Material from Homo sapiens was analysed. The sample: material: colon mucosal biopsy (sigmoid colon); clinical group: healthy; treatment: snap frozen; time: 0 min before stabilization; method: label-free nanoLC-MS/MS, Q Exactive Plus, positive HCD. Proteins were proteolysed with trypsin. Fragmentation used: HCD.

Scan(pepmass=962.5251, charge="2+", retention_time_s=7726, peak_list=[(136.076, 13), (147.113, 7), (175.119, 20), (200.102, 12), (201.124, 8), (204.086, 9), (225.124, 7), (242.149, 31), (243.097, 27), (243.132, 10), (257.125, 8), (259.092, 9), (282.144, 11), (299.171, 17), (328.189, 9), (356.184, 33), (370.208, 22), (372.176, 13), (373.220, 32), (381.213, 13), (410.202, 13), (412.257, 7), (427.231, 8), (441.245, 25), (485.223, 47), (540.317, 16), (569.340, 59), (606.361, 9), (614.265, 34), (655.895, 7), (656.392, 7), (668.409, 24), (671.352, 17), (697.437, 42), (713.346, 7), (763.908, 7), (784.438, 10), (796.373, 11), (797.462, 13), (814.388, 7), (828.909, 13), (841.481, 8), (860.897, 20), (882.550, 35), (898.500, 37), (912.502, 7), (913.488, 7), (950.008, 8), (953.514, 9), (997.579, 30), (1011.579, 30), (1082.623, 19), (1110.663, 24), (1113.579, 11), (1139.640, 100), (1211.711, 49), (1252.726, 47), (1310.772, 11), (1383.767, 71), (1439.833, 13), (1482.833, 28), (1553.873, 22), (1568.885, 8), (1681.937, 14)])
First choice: LQQAVMLGALTEVPVPTR selected as M+1
Confidence in the match: probable
Modifications: none; Molecular formula: C85H147N23O25S; Share of listed intensity explained: 54%; Backbone bonds with an ion: 14 of 17; From protein: Electrogenic sodium bicarbonate cotransporter 1 (SLC4A4, Q9Y6R1); Position in protein: 305-322; Organism: Homo sapiens; Neutral mass: 1923.036 Da (M+1 peak); Order not shown by the fragments: L1-Q2, P14-V15, P16-T17
Matched peaks: y11 (1139.64); y13 (1383.77); y5 (569.34); y12 (1252.73); y8 (898.50); y3 (373.22); b2 (242.15); y9 (1011.58); y14 (1482.83); b4 (441.25); y6 (668.41); b3 (370.21); y15 (1553.87); y1 (175.12); y10 (1082.62); int(QAV) (299.17); b6 (671.35); b5 (540.32); y16 (1681.94); y7 (797.46); int(QA) (200.10); b7 (784.44); int(QQ) (257.13); int(QQAV) (427.23); b2-NH3 (225.12); b9 (912.50)